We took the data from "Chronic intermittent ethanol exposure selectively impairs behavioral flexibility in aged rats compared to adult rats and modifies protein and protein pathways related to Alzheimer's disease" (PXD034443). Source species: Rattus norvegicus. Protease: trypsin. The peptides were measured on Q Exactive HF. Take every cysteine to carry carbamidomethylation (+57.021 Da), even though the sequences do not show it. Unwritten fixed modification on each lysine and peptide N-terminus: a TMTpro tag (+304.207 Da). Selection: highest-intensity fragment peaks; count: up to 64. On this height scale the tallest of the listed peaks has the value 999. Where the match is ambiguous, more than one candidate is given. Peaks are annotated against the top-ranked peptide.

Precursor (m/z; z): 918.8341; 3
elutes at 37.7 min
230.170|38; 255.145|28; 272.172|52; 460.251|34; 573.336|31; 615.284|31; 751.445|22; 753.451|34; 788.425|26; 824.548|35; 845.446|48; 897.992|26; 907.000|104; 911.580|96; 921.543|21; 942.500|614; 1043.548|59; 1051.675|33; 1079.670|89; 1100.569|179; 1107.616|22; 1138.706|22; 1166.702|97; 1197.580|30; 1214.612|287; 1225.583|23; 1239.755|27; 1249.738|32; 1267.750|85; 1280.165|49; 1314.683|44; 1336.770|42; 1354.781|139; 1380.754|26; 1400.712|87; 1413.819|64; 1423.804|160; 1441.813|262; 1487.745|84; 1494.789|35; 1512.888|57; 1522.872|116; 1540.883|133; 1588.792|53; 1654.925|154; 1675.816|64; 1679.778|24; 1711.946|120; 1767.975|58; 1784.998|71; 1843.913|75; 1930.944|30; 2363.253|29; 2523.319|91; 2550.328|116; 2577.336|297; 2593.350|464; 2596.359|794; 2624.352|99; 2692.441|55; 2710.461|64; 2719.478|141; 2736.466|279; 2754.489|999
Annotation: [(272.172, "y2 +PR"), (460.251, "y4 +ST"), (573.336, "y5 +L"), (788.425, "y7 +SQ"), (845.446, "y8 +G"), (942.500, "y9 +P"), (1043.548, "y10 +T"), (1100.569, "y11 +G"), (1214.612, "y12 +N"), (1400.712, "y14 +SV"), (1487.745, "y15 +S"), (1588.792, "y16 +T"), (1675.816, "y17 +S"), (1843.913, "y19 +PA"), (1930.944, "y20 +S"), (2363.253, "y21 +K"), (824.548, "b2 +SK"), (911.580, "b3 +S"), (1079.670, "b5 +PA"), (1166.702, "b6 +S"), (1267.750, "b7 +T"), (1354.781, "b8 +S"), (1441.813, "b9 +S"), (1540.883, "b10 +V"), (1654.925, "b11 +N"), (1711.946, "b12 +G"), (907.000, "b13++ +T"), (255.145, "y2-NH3"), (1197.580, "y12-NH3"), (1249.738, "b7-H2O"), (1336.770, "b8-H2O"), (1423.804, "b9-H2O"), (1522.872, "b10-H2O"), (897.992, "b13-H2O++"), (1051.675, "a5"), (1138.706, "a6"), (1239.755, "a7"), (1413.819, "a9"), (1512.888, "a10"), (2754.489, "prec")]
Rank 1: SKSPASTSSVNGTPGSQLSTPR
Reliability: confident, 99%
Chemical formula: C103[13C]14H198N30[15N]4O41; Intensity explained: 62%; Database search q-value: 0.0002; Protein's organism: Rattus norvegicus